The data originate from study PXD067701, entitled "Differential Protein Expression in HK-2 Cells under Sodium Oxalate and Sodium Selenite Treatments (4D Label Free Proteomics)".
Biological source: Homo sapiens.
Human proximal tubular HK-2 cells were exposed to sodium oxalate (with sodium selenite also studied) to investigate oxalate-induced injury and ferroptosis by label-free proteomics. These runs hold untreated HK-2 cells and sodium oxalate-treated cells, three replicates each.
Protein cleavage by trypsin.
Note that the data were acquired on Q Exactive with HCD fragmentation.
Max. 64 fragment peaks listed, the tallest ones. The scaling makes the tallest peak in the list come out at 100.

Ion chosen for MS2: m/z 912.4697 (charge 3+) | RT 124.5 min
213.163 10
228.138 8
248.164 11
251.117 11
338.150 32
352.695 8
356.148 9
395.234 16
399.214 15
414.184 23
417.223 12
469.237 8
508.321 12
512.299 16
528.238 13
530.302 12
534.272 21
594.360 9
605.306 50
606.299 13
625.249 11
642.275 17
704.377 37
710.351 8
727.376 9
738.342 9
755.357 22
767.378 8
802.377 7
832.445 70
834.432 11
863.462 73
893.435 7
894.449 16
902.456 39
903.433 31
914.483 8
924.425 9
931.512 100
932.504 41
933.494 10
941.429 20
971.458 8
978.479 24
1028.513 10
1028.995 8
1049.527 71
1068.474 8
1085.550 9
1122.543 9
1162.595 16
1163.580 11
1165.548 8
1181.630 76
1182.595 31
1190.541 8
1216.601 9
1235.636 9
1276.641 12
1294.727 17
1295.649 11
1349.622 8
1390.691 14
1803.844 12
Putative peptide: [+43.0058]-AHSPVAVQVPGMQNNIADPEELFTK
Confidence: 35%
Not ruled out: something else (prob. 65%)
Precursor neutral mass: 2734.387 Da
Ion assignments: y7+ = 863.462; y9+ = 1049.527; b9+ = 932.504; y16++ = 902.456; y8+ = 978.479; int(PGMQ) = 414.184; int(PGMQNN) = 642.275; y10+ = 1162.595; y3+ = 395.234; y12+ = 1390.691; b6+ = 606.299; y16+ = 1803.844; b8++ = 417.223; y4+ = 508.321; y11+ = 1276.641; y2+ = 248.164; int(PEE) = 356.148; b9-H2O+ = 914.483; int(PEEL) = 469.237; y16-H2O++ = 893.435